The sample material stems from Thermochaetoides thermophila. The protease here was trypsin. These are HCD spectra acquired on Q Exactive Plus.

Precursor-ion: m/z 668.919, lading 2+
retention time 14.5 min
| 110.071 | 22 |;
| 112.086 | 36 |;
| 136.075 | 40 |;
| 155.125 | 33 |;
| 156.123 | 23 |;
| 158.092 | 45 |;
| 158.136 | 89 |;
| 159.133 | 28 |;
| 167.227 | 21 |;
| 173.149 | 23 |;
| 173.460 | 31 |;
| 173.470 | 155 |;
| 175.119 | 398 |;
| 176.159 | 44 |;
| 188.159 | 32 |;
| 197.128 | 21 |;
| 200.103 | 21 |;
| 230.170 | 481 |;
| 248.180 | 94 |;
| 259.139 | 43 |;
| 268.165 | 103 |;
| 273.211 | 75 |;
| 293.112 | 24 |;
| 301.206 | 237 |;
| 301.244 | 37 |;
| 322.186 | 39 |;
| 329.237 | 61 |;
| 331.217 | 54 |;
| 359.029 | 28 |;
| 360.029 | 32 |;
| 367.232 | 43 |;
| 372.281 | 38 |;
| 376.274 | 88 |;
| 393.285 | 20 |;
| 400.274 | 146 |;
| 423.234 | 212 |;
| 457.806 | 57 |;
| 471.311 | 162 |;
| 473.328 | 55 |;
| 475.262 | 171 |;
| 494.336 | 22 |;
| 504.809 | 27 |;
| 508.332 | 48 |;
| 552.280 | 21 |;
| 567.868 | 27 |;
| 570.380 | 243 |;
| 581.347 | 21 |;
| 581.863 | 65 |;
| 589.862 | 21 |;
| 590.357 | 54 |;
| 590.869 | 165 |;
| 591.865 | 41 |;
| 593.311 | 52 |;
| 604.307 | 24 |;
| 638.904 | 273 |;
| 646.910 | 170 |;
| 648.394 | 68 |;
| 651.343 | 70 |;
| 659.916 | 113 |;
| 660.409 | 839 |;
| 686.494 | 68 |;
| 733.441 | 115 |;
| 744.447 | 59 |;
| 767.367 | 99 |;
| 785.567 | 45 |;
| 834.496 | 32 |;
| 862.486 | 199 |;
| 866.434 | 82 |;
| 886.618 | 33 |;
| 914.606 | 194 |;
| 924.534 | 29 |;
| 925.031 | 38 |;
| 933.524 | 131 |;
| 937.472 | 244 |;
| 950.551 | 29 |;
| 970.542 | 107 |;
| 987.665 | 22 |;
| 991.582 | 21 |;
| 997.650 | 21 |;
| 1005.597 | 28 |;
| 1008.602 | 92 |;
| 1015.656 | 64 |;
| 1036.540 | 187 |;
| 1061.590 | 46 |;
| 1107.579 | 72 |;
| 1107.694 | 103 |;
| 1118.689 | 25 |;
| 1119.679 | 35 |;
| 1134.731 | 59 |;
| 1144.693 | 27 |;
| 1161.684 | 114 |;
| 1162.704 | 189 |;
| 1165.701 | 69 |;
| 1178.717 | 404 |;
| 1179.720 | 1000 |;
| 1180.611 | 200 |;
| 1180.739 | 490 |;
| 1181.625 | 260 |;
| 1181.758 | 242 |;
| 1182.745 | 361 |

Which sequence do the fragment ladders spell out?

Precursor record: m/z 668.919 | charge 2+ | neutral mass 1335.823 Da.

Starting from water plus a proton (19.018), the y series reads from the C-terminus:
y1 175.119: +156.101 = R
y2 322.186: +147.067 = F
y3 423.234: +101.048 = T
y4 552.280: +129.046 = E
y5 651.343: +99.063 = V
y6 1008.602: +357.259 = K(+229.16)
Difference between MH+ and the last y ion: 328.23 = V with the terminal +229.16

b-ion ladder, read starting at the N-terminus, from a single proton (1.007):
b1 329.237: +328.230 = V with the terminal +229.16
b2 686.494: +357.257 = K(+229.16)
b3 785.567: +99.073 = V
b4 914.606: +129.039 = E
b5 1015.656: +101.050 = T
MH+ less water exceeds the last b ion by 303.16, corresponding to tentatively F + R, order unknown

This spectrum was matched to [TMT6plex]-VK[TMT6plex]VETFR, which has a computed mass of 1335.828 Da.

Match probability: 0.99
Fragment assignments:
mz,ion
112.086,Imm-R-17
158.092,y(1)-17
175.119,y(1)
230.170,intact tag
301.244,a(1)
322.186,y(2)
329.237,b(1)
423.234,y(3)
457.806,b(4)^2
504.809,y(6)^2
508.332,b(5)^2
552.280,y(4)
581.863,b(6)^2
651.343,y(5)
659.916,precursor-18^2
660.409,precursor-17^2
686.494,b(2)
785.567,b(3)
914.606,b(4)
987.665,a(5)
991.582,y(6)-17
997.650,b(5)-18
1008.602,y(6)
1015.656,b(5)
1134.731,a(6)
1162.704,b(6)